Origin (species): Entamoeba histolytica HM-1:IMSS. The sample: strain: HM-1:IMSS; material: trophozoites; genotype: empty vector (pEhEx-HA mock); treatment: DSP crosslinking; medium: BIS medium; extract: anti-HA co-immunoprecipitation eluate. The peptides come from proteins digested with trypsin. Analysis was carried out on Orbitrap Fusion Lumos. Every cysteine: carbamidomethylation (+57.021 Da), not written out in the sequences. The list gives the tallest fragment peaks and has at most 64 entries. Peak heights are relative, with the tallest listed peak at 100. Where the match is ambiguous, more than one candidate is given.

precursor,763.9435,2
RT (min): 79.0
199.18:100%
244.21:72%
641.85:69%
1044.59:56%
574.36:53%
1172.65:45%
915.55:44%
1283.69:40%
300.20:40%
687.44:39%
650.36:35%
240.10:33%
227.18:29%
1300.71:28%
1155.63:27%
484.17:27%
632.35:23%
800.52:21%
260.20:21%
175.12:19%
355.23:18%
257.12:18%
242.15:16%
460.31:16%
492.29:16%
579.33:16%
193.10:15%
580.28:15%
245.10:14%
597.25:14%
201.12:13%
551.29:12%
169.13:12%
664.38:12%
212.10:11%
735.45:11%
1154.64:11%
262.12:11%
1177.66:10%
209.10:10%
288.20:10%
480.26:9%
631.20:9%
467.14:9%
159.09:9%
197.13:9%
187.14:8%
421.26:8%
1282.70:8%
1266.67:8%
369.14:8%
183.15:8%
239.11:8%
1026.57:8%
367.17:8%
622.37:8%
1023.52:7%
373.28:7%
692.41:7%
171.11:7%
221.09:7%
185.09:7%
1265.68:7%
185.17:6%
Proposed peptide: LIQQEDLINSLLK
P(correct): 0.99
Molecular formula: C68H119N17O22
Mass error: +0.6 ppm
Share of listed intensity explained: 53%
Backbone bonds with an ion: 10 of 12
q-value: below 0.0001
Organism: Entamoeba histolytica
Observed mass: 1525.872 Da
Stretches of unproven order: L12-K13
Fragment assignments: 199.18 -> a2; 201.12 -> internal SL; 227.18 -> b2; 242.15 -> internal IQ; 257.12 -> internal QQ; 260.20 -> y2; 355.23 -> b3; 373.28 -> y3; 460.31 -> y4; 574.36 -> y5; 641.85 -> y11-H2O++; 687.44 -> y6; 800.52 -> y7; 915.55 -> y8; 1044.59 -> y9; 1154.64 -> y10-H2O; 1155.63 -> y10-NH3; 1172.65 -> y10; 1282.70 -> y11-H2O; 1283.69 -> y11-NH3; 1300.71 -> y11